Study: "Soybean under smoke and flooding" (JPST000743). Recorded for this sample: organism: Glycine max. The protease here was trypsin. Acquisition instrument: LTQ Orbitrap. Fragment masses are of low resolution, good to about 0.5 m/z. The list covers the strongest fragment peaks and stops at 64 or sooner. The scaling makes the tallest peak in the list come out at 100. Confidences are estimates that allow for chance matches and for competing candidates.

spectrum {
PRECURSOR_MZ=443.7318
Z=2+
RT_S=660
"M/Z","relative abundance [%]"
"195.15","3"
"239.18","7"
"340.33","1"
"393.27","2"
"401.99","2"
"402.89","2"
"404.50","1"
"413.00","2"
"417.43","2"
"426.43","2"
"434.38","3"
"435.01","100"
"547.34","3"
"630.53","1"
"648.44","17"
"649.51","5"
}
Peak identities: b2 239.18, y3 434.38, parent-H2O++ 435.01, y4 547.34, y5 648.44, y5 13C 649.51
Best candidate: THTLC[Carbamidomethyl]VR - 99%
PTMs: carbamidomethylation on C5; Precursor error: -0.0 ppm; Share of listed intensity explained: 88%; Backbone bonds with an ion: 3 of 6; Observed mass: 885.449 Da